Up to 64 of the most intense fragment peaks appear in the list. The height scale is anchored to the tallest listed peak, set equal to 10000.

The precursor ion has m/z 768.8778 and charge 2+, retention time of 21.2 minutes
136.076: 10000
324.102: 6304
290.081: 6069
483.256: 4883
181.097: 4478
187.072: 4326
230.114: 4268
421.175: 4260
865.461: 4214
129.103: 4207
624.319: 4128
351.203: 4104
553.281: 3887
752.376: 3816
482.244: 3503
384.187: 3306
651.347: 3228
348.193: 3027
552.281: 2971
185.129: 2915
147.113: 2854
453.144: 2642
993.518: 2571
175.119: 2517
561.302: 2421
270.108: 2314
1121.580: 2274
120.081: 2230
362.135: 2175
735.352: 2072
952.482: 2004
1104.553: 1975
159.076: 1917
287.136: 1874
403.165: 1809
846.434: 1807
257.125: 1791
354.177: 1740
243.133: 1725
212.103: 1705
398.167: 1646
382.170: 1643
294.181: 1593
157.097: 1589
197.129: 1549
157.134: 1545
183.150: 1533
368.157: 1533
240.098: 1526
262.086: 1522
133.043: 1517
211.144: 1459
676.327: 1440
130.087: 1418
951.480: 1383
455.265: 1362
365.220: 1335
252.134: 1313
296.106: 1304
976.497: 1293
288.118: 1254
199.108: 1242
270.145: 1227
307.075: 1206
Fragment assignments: 147.113: y1 +K, 294.181: y2 +F, 351.203: y3 +G, 482.244: y4 +M, 553.281: y5 +A, 624.319: y6 +A, 752.376: y7 +Q, 865.461: y8 +I, 993.518: y9 +Q, 1121.580: y10 +Q, 187.072: b2 +GE, 288.118: b3 +T, 129.103: y1-H2O, 130.087: y1-NH3, 735.352: y7-NH3, 976.497: y9-NH3, 1104.553: y10-NH3, 270.108: b3-H2O, 398.167: b4-H2O, 159.076: a2, 120.081: F immonium
Peptide: GETQQQIQAAMGFK
Match confidence: 99%
Modified residues: none
Elemental formula: C65H105N19O22S
Calculated mass: 1535.7402 Da
Share of listed intensity explained: 35%
Bonds covered: 12 of 13
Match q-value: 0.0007
Source protein: Plasminogen activator inhibitor 1 (SERPINE1, P05121)
Residues: 75-88
Organism: Homo sapiens
Residues whose order the peaks leave open: G1-E2

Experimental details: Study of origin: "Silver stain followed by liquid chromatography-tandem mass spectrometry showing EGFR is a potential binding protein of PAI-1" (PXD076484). organism=Homo sapiens. Sample details: strain: Panc-1; material: pancreatic ductal adenocarcinoma cells; treatment: pull-down with bait Flag-PAI-1; extract: anti-Flag immunoprecipitate. Proteolytic enzyme: trypsin. Instrument = Q Exactive Plus; fragmentation = HCD.